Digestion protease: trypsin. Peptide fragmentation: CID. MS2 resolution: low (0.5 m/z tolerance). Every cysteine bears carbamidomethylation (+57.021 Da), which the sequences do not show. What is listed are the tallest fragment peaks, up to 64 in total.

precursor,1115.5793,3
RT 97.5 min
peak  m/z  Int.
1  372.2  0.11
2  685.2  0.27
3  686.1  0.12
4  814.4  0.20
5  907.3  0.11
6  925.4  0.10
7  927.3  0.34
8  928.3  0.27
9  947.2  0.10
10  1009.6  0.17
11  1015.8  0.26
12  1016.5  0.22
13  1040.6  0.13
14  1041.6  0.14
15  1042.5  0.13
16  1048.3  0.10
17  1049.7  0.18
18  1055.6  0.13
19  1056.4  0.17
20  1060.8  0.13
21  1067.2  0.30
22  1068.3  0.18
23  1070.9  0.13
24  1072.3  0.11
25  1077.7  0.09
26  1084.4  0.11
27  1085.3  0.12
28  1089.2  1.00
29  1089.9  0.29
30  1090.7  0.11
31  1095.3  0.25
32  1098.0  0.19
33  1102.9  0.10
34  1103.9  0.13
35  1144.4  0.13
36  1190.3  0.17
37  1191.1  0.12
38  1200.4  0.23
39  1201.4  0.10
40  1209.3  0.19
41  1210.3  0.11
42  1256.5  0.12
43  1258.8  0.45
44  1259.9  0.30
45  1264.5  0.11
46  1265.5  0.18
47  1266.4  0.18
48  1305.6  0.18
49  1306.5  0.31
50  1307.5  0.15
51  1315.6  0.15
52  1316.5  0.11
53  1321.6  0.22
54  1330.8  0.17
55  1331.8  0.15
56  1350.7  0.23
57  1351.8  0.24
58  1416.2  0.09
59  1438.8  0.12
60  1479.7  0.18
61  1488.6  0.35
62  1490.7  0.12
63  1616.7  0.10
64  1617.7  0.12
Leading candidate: EGISQEALHTQMLTAVQEISHLIEPLASAAR at M+1 - 0.55; EGISQEALHTQMLTAVQ(+0.98)EISHLIEPLASAAR - 0.20; EGISQ(+0.98)EALHTQMLTAVQEISHLIEPLASAAR - 0.05; anything else - 0.20
Annotation for the leading candidate:
- y7, 685.2
- y8, 814.4
- y9, 927.3
- y12, 1264.5
- y22(2+), 1190.3
- y23(2+), 1258.8
- y24(2+), 1315.6
- y25(2+), 1350.7
- y27(2+), 1479.7
- y30(3+), 1072.3
- b20(2+), 1084.4
- b22(2+), 1209.3
- b23(2+), 1265.5
- y14-H2O, 1488.6
- b9-H2O, 947.2
- b10-H2O, 1048.3
- b23-H2O(2+), 1256.5
- y10 or b19(2+), 1040.6
- y24-H2O(2+) or y24-NH3(2+), 1306.5
- y7 13C, 686.1